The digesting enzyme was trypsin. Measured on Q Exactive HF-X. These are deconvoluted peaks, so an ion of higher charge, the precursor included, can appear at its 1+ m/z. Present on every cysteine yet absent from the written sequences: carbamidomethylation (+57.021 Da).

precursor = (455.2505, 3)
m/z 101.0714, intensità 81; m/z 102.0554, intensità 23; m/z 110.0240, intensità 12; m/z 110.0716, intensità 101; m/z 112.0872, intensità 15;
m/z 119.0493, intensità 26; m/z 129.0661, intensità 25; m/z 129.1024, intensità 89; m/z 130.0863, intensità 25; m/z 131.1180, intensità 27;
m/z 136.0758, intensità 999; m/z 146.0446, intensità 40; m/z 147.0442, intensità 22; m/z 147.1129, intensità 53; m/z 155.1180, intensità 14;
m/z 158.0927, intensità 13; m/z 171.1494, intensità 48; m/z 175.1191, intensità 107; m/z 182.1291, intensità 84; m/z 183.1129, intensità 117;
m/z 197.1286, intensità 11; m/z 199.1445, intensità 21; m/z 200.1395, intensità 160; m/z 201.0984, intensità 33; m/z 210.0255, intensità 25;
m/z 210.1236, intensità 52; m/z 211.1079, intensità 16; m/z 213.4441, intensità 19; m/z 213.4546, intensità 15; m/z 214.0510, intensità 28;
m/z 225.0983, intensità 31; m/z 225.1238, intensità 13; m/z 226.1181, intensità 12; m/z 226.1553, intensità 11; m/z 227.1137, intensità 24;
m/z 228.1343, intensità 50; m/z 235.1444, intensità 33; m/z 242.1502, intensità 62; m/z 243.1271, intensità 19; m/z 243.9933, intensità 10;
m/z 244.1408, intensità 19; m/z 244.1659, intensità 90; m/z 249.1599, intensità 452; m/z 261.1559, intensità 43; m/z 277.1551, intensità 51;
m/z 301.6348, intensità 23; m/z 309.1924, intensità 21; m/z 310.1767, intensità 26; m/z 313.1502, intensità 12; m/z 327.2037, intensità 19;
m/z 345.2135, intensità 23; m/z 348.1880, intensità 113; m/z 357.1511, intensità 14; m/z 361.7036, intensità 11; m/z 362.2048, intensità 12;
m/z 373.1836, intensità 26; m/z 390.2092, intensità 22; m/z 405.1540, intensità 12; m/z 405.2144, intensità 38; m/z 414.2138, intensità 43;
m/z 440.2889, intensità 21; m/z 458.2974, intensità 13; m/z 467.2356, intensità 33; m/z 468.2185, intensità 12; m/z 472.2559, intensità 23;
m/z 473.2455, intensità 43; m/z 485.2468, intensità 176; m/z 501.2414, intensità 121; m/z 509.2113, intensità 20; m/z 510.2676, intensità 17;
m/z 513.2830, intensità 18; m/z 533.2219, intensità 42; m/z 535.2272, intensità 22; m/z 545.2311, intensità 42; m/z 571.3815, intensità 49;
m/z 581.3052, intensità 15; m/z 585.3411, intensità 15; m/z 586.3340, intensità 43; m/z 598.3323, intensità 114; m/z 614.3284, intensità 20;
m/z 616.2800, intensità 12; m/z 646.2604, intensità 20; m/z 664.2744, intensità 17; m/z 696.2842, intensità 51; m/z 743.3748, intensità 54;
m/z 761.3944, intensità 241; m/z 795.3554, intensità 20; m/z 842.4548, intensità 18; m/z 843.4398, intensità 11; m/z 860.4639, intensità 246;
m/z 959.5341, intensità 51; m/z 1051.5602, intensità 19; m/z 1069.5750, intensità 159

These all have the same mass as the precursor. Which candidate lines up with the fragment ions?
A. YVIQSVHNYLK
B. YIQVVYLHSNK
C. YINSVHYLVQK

B fits best.

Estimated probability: 0.99
Assignments:
147.1129 y(1)
261.1559 y(2)
348.1880 y(3)
485.2468 y(4)
243.1271 y(4)++
598.3323 y(5)
761.3944 y(6)
860.4639 y(7)
959.5341 y(8)
277.1551 b(2)
405.2144 b(3)
129.1024 y(1)-H2O
130.0863 y(1)-NH3
467.2356 y(4)-H2O
468.2185 y(4)-NH3
581.3052 y(5)-NH3
842.4548 y(7)-H2O
843.4398 y(7)-NH3
1069.5750 y(9)-H2O
585.3411 b(5)-H2O
249.1599 a(2)
171.1494 VV-CO internal
199.1445 VV internal
200.1395 QV-CO internal
225.0983 HS internal
228.1343 QV internal
242.1502 IQ internal
327.2037 QVV internal
362.2048 VVY internal
414.2138 YLH internal
440.2889 IQVV internal
513.2830 VYLH internal
101.0714 Imm-Q
110.0716 Imm-H
136.0758 Imm-Y